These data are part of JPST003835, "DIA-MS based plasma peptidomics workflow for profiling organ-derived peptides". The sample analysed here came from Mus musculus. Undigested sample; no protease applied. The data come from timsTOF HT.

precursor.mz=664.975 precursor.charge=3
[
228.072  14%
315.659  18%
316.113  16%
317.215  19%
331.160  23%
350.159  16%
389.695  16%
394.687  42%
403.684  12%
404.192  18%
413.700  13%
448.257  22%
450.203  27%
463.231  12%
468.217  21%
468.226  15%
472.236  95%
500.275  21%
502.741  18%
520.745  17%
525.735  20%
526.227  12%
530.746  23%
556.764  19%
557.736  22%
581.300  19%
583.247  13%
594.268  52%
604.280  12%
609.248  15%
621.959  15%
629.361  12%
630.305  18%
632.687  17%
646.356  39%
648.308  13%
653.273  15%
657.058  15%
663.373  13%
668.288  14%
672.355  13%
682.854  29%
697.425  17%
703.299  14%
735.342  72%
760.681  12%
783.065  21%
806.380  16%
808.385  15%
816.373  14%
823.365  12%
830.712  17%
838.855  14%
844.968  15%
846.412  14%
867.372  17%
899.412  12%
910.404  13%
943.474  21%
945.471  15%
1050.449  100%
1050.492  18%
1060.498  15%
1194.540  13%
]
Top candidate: ERFSQSAEDPSSSHMGIK
Probability correct: 99%
Molecular formula: C82H129N25O31S | Share of listed intensity explained: 49% | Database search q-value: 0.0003 | Species: Mus musculus | Stretches of unproven order: R2-Q5, S13-H14, I17-K18
Fragment annotation: b5-H2O²⁺ = 315.66 | int AED = 316.11 | y3 = 317.22 | b7-H2O²⁺ = 394.69 | y4 = 448.26 | y9-H2O²⁺ = 463.23 | b8²⁺ = 468.22 | y9²⁺ = 472.24 | y10-H2O²⁺ = 520.75 | b9²⁺ = 525.74 | y11²⁺ = 594.27 | b11-NH3²⁺ = 609.25 | y17³⁺ = 621.96 | b5-H2O = 630.31 | b5 = 648.31 | y6 = 672.36 | b6 = 735.34 | b7 = 806.38 | b15²⁺ = 838.86 | y8 = 846.41 | b16²⁺ = 867.37 | y9 = 943.47 | b9 = 1050.45